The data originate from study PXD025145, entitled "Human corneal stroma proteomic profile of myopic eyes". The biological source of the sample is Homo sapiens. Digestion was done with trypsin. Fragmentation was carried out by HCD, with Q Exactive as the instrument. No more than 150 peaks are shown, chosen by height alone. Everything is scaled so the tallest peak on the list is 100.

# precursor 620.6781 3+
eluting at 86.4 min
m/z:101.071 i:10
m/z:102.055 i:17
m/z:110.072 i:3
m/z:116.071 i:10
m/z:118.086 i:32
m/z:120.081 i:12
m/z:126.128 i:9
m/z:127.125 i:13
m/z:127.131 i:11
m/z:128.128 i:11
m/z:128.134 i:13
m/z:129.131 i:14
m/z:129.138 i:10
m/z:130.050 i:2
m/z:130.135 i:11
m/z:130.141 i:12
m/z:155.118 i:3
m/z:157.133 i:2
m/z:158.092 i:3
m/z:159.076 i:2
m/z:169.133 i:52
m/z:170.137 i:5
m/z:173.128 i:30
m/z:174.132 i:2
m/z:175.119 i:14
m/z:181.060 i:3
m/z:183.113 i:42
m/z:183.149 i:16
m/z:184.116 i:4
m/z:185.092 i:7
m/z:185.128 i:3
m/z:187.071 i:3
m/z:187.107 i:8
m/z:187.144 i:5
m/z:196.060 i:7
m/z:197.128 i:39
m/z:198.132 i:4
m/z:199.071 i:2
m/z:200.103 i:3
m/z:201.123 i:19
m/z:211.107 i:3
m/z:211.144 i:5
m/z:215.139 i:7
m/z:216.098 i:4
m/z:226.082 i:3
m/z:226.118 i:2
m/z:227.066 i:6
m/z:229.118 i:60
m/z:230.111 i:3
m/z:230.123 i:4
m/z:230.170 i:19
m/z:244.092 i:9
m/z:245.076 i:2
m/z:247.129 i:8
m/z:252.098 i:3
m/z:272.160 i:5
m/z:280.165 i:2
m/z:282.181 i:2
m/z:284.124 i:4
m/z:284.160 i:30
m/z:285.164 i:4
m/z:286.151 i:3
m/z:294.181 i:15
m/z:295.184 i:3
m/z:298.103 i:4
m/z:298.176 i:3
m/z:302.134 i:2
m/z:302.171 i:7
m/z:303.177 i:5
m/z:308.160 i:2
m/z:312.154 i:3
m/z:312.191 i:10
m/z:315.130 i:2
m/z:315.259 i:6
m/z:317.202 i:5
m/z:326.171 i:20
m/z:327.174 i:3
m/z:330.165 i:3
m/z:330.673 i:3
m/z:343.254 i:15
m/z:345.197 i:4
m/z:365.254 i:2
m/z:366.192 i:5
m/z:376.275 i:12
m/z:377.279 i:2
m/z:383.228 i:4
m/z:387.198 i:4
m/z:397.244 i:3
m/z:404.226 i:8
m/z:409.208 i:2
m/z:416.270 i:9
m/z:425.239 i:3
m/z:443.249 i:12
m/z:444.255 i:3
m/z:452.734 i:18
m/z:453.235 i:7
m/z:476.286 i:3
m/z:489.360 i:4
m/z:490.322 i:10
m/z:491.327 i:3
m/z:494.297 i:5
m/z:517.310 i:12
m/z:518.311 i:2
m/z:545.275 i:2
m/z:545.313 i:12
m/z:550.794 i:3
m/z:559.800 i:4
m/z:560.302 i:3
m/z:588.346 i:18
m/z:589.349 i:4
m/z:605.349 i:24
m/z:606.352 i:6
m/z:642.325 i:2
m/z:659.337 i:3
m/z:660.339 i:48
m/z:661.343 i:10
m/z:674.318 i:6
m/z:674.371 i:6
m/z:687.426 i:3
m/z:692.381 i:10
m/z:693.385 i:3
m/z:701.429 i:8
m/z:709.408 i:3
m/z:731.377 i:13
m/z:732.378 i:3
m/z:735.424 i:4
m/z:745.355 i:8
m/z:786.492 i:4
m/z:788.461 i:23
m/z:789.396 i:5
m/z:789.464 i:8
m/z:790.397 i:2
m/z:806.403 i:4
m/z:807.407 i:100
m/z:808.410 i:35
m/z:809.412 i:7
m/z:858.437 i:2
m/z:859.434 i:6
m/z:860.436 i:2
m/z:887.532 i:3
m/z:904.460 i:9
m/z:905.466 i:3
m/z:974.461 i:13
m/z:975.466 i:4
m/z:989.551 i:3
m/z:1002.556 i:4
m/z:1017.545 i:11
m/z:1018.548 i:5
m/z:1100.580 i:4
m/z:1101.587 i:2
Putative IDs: {"[TMT6plex]-LFDSDPITVTVPVEV": "very strong"}
Formula: C83[13C]4H139N16[15N]O27
Monoisotopic mass: 1859.0131 Da
Bonds covered: 10 of 14
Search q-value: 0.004
Observed mass: 1859.012 Da
Fragment matches: [(102.055, "imm E"), (118.086, "y(1)"), (120.081, "imm F"), (126.128, "reporter"), (127.125, "reporter"), (127.131, "reporter"), (128.128, "reporter"), (128.134, "reporter"), (129.131, "reporter"), (129.138, "reporter"), (130.135, "reporter"), (130.141, "reporter"), (229.118, "y(2)-H2O"), (230.123, "y(2)-H2O 13C"), (230.170, "cleaved tag"), (247.129, "y(2)"), (280.165, "internal TVP-H2O"), (284.160, "internal TVT-H2O"), (285.164, "internal TVT-H2O 13C"), (294.181, "internal PIT-H2O"), (295.184, "internal PIT-H2O 13C"), (298.176, "internal TVP"), (302.171, "internal TVT"), (312.191, "internal PIT"), (315.259, "a(1)"), (326.171, "internal DPI"), (327.174, "internal DPI 13C"), (343.254, "b(1)"), (397.244, "internal VTVP"), (425.239, "y(4)-H2O"), (443.249, "y(4)"), (444.255, "y(4) 13C"), (490.322, "b(2)"), (491.327, "b(2) 13C"), (605.349, "b(3)"), (606.352, "b(3) 13C"), (674.371, "b(4)-H2O"), (692.381, "b(4)"), (693.385, "b(4) 13C"), (789.396, "b(5)-H2O"), (790.397, "b(5)-H2O 13C"), (807.407, "b(5)"), (808.410, "b(5) 13C"), (809.412, "b(5) 13C2"), (904.460, "b(6)"), (905.466, "b(6) 13C"), (989.551, "a(7)"), (1017.545, "b(7)"), (1018.548, "b(7) 13C"), (1100.580, "b(8)-H2O"), (1101.587, "b(8)-H2O 13C")]